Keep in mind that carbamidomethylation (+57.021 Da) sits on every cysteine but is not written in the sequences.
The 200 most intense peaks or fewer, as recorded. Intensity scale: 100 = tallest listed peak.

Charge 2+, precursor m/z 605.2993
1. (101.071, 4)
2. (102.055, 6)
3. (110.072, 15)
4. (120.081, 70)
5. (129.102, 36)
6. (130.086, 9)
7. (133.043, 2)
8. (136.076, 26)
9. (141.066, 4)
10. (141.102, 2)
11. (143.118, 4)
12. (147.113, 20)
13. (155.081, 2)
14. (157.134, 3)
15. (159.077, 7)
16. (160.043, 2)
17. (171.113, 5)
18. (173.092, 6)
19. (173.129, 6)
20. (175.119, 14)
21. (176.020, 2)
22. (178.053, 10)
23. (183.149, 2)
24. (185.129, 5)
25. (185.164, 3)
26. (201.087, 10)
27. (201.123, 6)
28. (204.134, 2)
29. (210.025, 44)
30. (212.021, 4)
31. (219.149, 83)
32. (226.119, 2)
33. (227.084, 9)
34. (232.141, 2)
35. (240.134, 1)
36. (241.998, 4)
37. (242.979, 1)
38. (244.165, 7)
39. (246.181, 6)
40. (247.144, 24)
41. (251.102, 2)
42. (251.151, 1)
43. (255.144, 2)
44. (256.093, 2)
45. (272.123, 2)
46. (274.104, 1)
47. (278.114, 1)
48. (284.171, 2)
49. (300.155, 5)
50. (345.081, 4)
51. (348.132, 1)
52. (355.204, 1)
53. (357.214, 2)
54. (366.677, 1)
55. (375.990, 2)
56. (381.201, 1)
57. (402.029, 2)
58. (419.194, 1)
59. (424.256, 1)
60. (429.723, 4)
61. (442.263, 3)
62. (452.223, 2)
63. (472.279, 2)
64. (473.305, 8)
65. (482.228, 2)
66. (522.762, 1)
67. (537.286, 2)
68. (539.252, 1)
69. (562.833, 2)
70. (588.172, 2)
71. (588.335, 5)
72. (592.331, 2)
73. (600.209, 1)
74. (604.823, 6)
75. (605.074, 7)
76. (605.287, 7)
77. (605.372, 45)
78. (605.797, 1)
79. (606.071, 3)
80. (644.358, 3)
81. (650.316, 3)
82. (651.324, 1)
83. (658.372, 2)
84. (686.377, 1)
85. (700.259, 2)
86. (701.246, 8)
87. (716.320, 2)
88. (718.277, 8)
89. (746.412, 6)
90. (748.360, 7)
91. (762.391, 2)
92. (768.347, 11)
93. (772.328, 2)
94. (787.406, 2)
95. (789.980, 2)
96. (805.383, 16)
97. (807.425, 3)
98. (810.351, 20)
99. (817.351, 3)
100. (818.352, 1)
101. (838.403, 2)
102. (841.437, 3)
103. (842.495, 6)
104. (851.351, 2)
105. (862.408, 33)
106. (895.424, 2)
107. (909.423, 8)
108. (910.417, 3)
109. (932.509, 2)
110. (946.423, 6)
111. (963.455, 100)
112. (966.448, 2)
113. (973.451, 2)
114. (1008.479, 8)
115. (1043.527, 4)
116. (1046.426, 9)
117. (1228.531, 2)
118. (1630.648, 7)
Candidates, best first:
1) FVTGGCDNLVK, 99%
Modifications: only the fixed ones
Calculated monoisotopic mass: 1208.5860 Da
Matched intensity: 48%
Backbone bonds with an ion: 8 of 10
Protein match: SEC13, putative (ACA1_182980, L8H752)
Position in protein: 182-192
Species: Acanthamoeba castellanii
Observed mass: 1208.584 Da
Order not shown by the fragments: F1-V2, N8-L9
Ions assigned:
m/z 963.455: y9
m/z 219.149: a2
m/z 120.081: imm(F)
m/z 129.102: y1-H2O
m/z 862.408: y8
m/z 247.144: b2
m/z 147.113: y1
m/z 805.383: y7
m/z 130.086: y1-NH3
m/z 473.305: y4
m/z 748.360: y6
m/z 159.077: TG internal
m/z 201.123: VT internal
m/z 173.129: VT-CO internal
m/z 246.181: y2
m/z 588.335: y5
m/z 141.066: TG-H2O internal
m/z 133.043: imm(C(cam))
m/z 482.228: y9++
m/z 522.762: y10-H2O++

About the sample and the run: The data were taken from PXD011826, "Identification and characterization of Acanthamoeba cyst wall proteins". This sample is of Acanthamoeba castellanii str. Neff origin. Cleaved with trypsin.